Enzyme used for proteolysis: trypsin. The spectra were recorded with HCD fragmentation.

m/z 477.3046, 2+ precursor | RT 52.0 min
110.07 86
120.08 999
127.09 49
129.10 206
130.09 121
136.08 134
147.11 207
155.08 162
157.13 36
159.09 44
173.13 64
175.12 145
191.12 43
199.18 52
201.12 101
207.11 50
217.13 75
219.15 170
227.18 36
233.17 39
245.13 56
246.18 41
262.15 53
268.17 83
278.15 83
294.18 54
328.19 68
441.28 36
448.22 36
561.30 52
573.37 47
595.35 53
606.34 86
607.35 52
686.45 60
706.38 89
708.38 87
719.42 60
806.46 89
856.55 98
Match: PGLIVDLVK (95%)
Mods: none
Elemental formula: C45H80N10O12
Calculated mass: 952.5957 Da
Precursor error: -1.1 ppm
Cleavages seen: 7 of 8
Measured neutral mass: 952.595 Da
Assignments: {"a2": 127.09, "y1-H2O": 129.10, "y1-NH3": 130.09, "y1": 147.11, "b2": 155.08, "y2": 246.18, "b3": 268.17, "int IVD": 328.19, "int LIVD": 441.28, "y5": 573.37, "b6": 595.35, "y6": 686.45, "y8": 856.55}